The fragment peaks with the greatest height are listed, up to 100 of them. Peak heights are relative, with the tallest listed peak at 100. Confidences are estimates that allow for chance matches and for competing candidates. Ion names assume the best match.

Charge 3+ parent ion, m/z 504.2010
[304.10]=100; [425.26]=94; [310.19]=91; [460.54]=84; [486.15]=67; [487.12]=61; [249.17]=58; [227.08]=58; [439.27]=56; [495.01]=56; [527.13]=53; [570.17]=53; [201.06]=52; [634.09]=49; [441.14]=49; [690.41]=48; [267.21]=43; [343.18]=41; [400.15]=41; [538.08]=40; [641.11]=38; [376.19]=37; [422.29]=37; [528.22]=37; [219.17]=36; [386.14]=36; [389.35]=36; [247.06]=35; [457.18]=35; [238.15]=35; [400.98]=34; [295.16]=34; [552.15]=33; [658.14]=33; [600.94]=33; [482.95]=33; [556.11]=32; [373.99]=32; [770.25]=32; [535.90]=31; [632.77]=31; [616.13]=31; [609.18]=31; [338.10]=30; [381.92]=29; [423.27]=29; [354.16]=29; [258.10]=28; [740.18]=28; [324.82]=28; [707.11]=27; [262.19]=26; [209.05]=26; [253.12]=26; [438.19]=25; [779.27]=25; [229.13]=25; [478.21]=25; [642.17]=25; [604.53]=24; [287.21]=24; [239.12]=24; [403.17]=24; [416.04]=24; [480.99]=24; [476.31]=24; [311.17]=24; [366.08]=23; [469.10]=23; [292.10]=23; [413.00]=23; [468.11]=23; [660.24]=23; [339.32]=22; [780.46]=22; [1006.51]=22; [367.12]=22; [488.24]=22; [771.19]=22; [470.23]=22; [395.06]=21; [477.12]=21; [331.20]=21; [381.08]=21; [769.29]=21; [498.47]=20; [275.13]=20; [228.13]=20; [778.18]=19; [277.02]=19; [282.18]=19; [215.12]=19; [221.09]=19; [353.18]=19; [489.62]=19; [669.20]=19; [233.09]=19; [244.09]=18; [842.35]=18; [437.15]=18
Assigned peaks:
- y2-H2O, 209.05
- a2, 219.17
- b4++, 221.09
- y2, 227.08
- b2-H2O, 229.13
- b2, 247.06
- b3, 304.10
- y3, 373.99
- y6++, 386.14
- b8++, 439.27
- b4, 441.14
- y8++, 478.21
- parent-H2O+++, 498.47
- y9++, 535.90
- b5, 556.11
- y10++, 604.53
- y11++, 632.77
- y5, 634.09
- b6, 669.20
- y12++, 690.41
- b7, 740.18
- y7, 842.35
- b9, 1006.51
Peptide call: MDGHDIAHEMM[Oxidation]AH
P(correct): 85%
Other possibilities: MDGHDIAHEM[Oxidation]MAH (prob. 15%)
Localization is not certain.
Mods: oxidation on M11
Molecular formula: C60H91N19O21S3
Monoisotopic mass: 1509.5799 Da
Precursor error: +0.8 ppm
Matched intensity: 25%
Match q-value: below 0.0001
Protein match: Probable metal-binding protein YrpE (yrpE, O05410)
Measured neutral mass: 1509.581 Da
Residues the ladder does not order: A12-H13

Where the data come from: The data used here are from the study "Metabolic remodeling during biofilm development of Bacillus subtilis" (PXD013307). The origin of the sample is Bacillus subtilis subsp. subtilis NCIB 3610 = ATCC 6051 = DSM 10. Experimental condition: strain: NCIB 3610; material: pellicle biofilm cells; time: 28 h. Proteins were subjected to digestion with trypsin. Fragmentation technique: HCD. Low-resolution MS/MS; allow 0.5 m/z on fragment masses.